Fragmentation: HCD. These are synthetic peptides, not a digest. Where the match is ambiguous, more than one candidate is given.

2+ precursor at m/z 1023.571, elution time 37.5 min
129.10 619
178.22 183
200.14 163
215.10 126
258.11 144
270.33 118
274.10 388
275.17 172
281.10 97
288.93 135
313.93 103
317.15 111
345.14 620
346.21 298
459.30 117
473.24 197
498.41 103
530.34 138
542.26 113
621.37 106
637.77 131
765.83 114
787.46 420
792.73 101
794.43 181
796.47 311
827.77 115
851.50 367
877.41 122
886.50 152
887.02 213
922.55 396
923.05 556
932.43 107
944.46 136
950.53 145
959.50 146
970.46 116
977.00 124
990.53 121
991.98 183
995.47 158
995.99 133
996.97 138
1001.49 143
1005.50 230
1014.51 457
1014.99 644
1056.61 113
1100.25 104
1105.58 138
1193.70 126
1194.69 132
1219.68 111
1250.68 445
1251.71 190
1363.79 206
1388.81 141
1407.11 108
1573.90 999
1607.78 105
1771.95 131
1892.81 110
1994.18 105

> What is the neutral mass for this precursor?
The calculation (m/z − 1.00728) × 2 returns 2045.127 Da.

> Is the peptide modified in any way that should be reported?
No modification to report.

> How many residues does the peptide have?
The peptide has 20 residues.

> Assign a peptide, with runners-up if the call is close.
SDAAKPLLGHDAVIQALAQK (confident)

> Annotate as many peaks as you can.
y15+ 1573.90; b4+ 345.14; y1-H2O+ 129.10; y18++ 13C 923.05; y12+ 1250.68; y15++ 787.46; y18++ 922.55; b3+ 274.10; y16++ 851.50; b8+ 796.47; y3+ 346.21; y17++ 887.02; y13+ 1363.79; b5+ 473.24; b16++ 794.43; y2+ 275.17; internal AK 200.14; b18++ 886.50; b19++ 950.53; internal DAA 258.11; b11+ 1105.58; y5+ 530.34; b18+ 1771.95; b10+ 990.53; y4+ 459.30; y10+ 1056.61; a4+ 317.15